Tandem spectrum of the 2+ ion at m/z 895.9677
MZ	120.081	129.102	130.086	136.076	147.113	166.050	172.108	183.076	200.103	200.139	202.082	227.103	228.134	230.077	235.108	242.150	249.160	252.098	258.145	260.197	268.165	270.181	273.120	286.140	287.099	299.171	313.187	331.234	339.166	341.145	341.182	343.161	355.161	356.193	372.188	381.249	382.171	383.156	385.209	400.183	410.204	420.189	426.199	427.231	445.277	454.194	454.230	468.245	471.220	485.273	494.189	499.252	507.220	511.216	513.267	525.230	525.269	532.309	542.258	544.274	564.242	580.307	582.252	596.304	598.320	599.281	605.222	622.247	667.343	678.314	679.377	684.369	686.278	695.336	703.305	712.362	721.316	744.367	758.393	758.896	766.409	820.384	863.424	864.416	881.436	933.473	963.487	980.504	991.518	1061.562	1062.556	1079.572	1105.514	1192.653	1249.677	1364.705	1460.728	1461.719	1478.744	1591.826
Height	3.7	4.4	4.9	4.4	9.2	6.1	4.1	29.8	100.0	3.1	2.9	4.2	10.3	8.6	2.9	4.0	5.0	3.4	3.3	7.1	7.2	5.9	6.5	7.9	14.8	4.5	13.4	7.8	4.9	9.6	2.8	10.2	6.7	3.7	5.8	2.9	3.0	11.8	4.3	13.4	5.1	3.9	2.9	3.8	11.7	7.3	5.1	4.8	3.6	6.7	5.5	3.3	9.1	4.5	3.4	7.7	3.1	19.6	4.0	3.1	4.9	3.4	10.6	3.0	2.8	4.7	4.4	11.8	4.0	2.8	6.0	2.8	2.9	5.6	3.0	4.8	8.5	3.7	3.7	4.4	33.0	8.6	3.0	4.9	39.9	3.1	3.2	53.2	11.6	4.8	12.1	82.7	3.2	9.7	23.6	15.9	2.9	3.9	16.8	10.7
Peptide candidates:
- AQLNDGIVVDSFSNAIK (99%)
Mods: none | Elemental formula: C78H127N21O27 | Explained intensity: 75% | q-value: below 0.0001
Labelled peaks: 120.081 = F immonium; 129.102 = y(1)-H2O; 130.086 = y(1)-NH3; 147.113 = y(1); 172.108 = a(2); 183.076 = b(2)-NH3; 200.103 = b(2); 200.139 = internal LN-CO; 202.082 = internal SN; 228.134 = internal LN; 230.077 = internal ND; 235.108 = internal SF; 242.150 = internal QL; 260.197 = y(2); 270.181 = internal GIV; 273.120 = internal SNA; 286.140 = internal DGI; 287.099 = internal NDG; 299.171 = internal NAI; 313.187 = b(3); 331.234 = y(3); 343.161 = internal LND; 356.193 = internal QLN; 385.209 = internal DGIV; 400.183 = internal LNDG; 410.204 = b(4)-NH3; 420.189 = internal FSNA; 427.231 = b(4); 445.277 = y(4); 471.220 = internal QLND; 525.230 = b(5)-NH3; 532.309 = y(5); 542.258 = b(5); 582.252 = b(6)-NH3; 599.281 = b(6); 679.377 = y(6); 684.369 = a(7); 695.336 = b(7)-NH3; 712.362 = b(7); 766.409 = y(7); 863.424 = y(8)-H2O; 864.416 = y(8)-NH3; 881.436 = y(8); 963.487 = y(9)-NH3; 980.504 = y(9); 1061.562 = y(10)-H2O; 1062.556 = y(10)-NH3; 1079.572 = y(10); 1192.653 = y(11); 1249.677 = y(12); 1364.705 = y(13); 1461.719 = y(14)-NH3; 1478.744 = y(14); 1591.826 = y(15)

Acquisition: Organism(s): Prevotella intermedia ATCC 25611 = DSM 20706. Experimental condition: strain: ATCC 25611; medium: brain-heart infusion and tryptic soy broth with hemin, vitamin K and cysteine; time: 24 h growth. Digestion protease: trypsin. The instrument in this experiment was Orbitrap Fusion Lumos.